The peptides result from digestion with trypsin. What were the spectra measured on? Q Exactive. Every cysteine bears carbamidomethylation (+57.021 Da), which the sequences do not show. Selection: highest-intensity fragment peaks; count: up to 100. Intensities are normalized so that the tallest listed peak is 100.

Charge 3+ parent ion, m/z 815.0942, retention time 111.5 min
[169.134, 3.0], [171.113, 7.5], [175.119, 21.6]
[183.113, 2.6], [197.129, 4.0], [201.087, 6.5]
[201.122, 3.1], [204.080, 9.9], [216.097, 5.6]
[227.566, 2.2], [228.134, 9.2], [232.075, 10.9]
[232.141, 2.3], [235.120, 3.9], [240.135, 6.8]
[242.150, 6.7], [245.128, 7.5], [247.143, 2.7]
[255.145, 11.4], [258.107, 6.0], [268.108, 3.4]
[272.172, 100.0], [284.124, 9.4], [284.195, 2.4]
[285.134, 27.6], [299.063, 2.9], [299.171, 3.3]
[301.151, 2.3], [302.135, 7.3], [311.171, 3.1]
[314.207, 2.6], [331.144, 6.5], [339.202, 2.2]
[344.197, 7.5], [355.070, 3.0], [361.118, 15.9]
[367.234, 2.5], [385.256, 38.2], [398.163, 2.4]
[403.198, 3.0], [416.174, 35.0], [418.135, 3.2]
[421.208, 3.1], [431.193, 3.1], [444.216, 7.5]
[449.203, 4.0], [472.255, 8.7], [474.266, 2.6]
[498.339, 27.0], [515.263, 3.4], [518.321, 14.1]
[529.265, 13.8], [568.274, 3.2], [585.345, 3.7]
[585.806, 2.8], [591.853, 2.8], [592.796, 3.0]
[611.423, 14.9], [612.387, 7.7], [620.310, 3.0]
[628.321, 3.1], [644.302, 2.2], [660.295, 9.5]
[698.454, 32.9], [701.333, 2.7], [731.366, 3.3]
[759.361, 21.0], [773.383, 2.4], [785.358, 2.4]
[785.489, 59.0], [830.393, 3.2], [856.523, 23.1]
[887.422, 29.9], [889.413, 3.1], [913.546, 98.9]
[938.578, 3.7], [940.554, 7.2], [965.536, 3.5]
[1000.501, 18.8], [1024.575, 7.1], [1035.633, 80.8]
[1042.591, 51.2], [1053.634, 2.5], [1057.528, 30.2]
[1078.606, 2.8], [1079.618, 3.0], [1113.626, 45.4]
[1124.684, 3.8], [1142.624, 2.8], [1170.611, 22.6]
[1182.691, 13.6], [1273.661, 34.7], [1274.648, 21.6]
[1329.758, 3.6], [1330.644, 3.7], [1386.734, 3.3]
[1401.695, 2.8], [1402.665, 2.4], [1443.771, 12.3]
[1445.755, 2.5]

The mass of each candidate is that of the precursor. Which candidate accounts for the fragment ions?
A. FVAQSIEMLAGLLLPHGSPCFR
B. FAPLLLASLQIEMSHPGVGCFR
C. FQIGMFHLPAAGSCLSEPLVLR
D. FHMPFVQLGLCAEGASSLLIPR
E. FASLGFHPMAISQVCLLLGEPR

(D)

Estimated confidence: 99%
Peak identities: y2 = 272.17, y9 = 913.55, y7 = 785.49, y10 = 1042.59, y11 = 1113.63, y3 = 385.26, b3 = 416.17, y12 = 1273.66, y6 = 698.45, b9 = 1057.53, b7 = 887.42, b2 = 285.13, y4 = 498.34, y8 = 856.52, b10 = 1170.61, y1 = 175.12, b6 = 759.36, b8 = 1000.50, int(CAE) = 361.12, y5 = 611.42, b9^2 = 529.27, y14 = 1443.77, y2-NH3 = 255.15, int(CA) = 232.08, int(CA-CO) = 204.08, b5 = 660.30, int(VQ) = 228.13, int(PFVQ) = 472.26, b7^2 = 444.22, int(LG) = 171.11, int(PF) = 245.13, int(PFV) = 344.20, y10-H2O = 1024.58, int(QL) = 242.15, int(GLC) = 331.14, int(AE) = 201.09, int(AEG) = 258.11, int(GAS) = 216.10, b11 = 1330.64, int(QLG) = 299.17, y13 = 1386.73, a6 = 731.37, int(CAEG) = 418.14, int(SL) = 201.12, y12-H2O^2 = 628.32, a10 = 1142.62, b12 = 1401.70, b10^2 = 585.81, int(FV) = 247.14, int(SL-H2O) = 183.11, int(SLL) = 314.21, b3-H2O = 398.16, int(LGL) = 284.20